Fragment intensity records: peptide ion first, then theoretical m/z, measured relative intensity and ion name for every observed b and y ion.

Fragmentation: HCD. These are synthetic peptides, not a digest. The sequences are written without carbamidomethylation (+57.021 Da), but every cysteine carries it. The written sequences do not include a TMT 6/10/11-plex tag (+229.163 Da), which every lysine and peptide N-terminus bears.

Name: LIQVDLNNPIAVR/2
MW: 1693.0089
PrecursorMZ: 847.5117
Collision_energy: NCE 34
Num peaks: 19
175.119 460 y1
274.187 50 y2
343.254 999 b1
345.224 60 y3
456.338 539 b2
555.361 150 y5
584.397 390 b3
669.404 50 y6
683.465 160 b4
783.447 60 y7
798.492 390 b5
896.531 330 y8
911.576 50 b6
1011.558 110 y9
1025.619 60 b7
1110.627 70 y10
1139.662 70 b8
1238.685 90 y11
1351.769 70 y12

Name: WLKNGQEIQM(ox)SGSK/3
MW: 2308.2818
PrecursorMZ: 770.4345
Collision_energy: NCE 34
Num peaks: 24
376.276 170 y1
416.250 160 b1
443.799 80 b3^2+
463.308 90 y2
500.821 110 b4^2+
520.329 280 y3
529.334 140 b2
593.361 290 b6^2+
607.361 370 y4
657.882 999 b7^2+
714.424 410 b8^2+
754.397 90 y5
778.453 380 b9^2+
851.971 30 b10^2+
882.455 60 y6
886.591 30 b3
890.985 20 y12^2+
947.527 20 y13^2+
967.514 10 b13^2+
995.539 20 y7
1000.634 20 b4
1185.714 20 b6
1314.757 40 b7
1427.841 20 b8

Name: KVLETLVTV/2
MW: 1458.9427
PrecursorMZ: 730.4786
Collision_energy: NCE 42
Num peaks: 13
118.086 20 y1
219.134 120 y2
464.815 759 b4^2+
515.339 999 b5^2+
571.881 290 b6^2+
587.428 110 b1
621.415 50 b7^2+
686.497 70 b2
799.581 60 b3
873.529 10 y8
928.623 120 b4
1029.671 130 b5
1142.755 40 b6

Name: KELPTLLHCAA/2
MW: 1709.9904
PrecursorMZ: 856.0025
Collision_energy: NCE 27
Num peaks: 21
321.123 150 y3
458.182 569 y4
514.331 80 b5^2+
570.873 380 b6^2+
571.266 110 y5
587.428 60 b1
627.415 819 b7^2+
684.350 40 y6
695.945 999 b8^2+
716.471 120 b2
775.960 759 b9^2+
785.397 20 y7
811.479 619 b10^2+
829.555 240 b3
882.450 110 y8
926.608 10 b4
995.534 30 y9
1027.655 70 b5
1140.739 210 b6
1253.823 480 b7
1390.882 40 b8

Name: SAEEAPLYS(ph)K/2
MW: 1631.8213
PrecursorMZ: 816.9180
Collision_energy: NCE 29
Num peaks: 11
317.202 230 b1
376.276 519 y1
388.239 170 b2
517.282 390 b3
543.274 50 y2
646.325 739 b4
717.362 999 b5
814.414 80 b6
916.474 50 y5
927.498 210 b7
1090.562 120 b8

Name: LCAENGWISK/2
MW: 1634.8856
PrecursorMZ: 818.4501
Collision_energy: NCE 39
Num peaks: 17
343.254 809 b1
376.276 629 y1
463.308 999 y2
503.285 549 b2
574.322 250 b3
576.392 420 y3
703.365 290 b4
762.471 120 y4
817.408 240 b5
874.429 290 b6
933.536 110 y6
1060.508 190 b7
1062.578 70 y7
1133.615 50 y8
1173.592 80 b8
1260.624 20 b9
1293.646 60 y9

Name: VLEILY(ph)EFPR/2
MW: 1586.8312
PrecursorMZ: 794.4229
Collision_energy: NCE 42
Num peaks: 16
175.119 629 y1
272.172 709 y2
329.239 899 b1
419.240 430 y3
442.323 370 b2
548.283 90 y4
571.365 999 b3
684.449 579 b4
791.312 70 y5
797.533 350 b5
904.396 50 y6
1017.481 110 y7
1040.563 90 b6
1146.523 40 y8
1169.606 60 b7
1259.607 100 y9

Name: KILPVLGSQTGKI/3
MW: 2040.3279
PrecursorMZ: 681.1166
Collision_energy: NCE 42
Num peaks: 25
132.102 20 y1
294.218 290 b1^2+
350.760 480 b2^2+
407.302 999 b3^2+
455.828 200 b4^2+
489.360 80 y2
505.362 360 b5^2+
546.381 270 y3
561.904 90 b6^2+
587.428 270 b1
590.415 80 b7^2+
614.877 80 y10^2+
633.931 30 b8^2+
647.429 250 y4
700.512 160 b2
775.488 50 y5
813.596 200 b3
862.520 70 y6
910.649 10 b4
919.541 200 y7
1009.717 70 b5
1032.625 80 y8
1122.802 20 b6
1131.693 20 y9
1228.746 60 y10

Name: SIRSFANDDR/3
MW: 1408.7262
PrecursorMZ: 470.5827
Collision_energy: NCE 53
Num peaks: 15
175.119 999 y1
290.146 689 y2
293.697 130 b3^2+
317.202 539 b1
337.213 40 b4^2+
405.173 30 y3
410.748 40 b5^2+
430.286 200 b2
446.266 10 b6^2+
503.288 20 b7^2+
519.216 40 y4
590.253 60 y5
737.321 20 y6
820.488 10 b5
824.353 30 y7

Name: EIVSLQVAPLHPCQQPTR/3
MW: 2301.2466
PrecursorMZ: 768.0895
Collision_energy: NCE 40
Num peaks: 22
175.119 140 y1
359.213 330 b1
373.219 140 y3
443.714 60 y7^2+
472.297 420 b2
501.278 40 y4
512.243 50 y8^2+
571.365 529 b3
617.311 10 y10^2+
629.337 80 y5
658.397 909 b4
771.481 420 b5
789.367 120 y6
886.420 999 y7
899.540 659 b6
998.608 170 b7
1023.479 170 y8
1069.646 140 b8
1136.563 70 y9
1233.616 360 y10
1304.653 110 y11
1403.721 40 y12

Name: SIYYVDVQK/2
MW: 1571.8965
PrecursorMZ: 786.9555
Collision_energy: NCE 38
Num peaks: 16
317.202 999 b1
376.276 609 y1
430.286 819 b2
504.334 480 y2
593.350 819 b3
603.403 769 y3
718.430 480 y4
756.413 569 b4
817.498 300 y5
855.481 240 b5
970.508 759 b6
980.561 240 y6
1069.577 160 b7
1143.625 240 y7
1197.635 80 b8
1256.709 70 y8